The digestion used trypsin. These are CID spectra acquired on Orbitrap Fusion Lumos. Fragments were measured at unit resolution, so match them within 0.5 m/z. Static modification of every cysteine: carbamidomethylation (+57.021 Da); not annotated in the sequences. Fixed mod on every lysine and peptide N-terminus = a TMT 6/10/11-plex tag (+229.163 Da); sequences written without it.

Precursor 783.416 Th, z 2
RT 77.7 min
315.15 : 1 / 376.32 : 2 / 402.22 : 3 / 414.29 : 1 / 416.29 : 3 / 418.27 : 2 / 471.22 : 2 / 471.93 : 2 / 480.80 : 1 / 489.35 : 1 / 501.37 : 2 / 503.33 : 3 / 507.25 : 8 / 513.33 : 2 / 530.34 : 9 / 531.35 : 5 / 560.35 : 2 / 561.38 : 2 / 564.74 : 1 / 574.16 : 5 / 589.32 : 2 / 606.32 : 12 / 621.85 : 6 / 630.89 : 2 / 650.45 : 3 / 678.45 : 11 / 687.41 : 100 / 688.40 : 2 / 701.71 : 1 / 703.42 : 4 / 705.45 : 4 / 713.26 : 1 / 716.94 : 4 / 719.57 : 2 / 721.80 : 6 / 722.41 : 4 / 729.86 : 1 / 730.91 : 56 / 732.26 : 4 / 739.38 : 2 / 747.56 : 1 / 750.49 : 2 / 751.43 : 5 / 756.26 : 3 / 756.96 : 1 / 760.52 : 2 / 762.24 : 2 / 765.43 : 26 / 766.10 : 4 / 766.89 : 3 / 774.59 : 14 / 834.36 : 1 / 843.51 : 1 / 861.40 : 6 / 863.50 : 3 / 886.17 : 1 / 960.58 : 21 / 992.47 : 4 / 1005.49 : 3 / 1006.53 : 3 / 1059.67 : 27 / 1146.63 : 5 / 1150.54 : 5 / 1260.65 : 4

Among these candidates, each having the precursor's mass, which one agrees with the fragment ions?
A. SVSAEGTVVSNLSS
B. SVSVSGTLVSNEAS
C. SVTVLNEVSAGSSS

Candidate A, SVSAEGTVVSNLSS.

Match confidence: secure
Ion assignments: 402.22: y(4)-H2O, 416.29: b(2), 503.33: b(3), 507.25: y(5), 606.32: y(6), 687.41: y(7)-H2O, 703.42: b(5), 705.45: y(7), 774.59: p-H2O^2, 861.40: b(7), 863.50: y(9), 960.58: b(8), 992.47: y(10), 1059.67: b(9), 1146.63: b(10), 1150.54: y(12), 1260.65: b(11)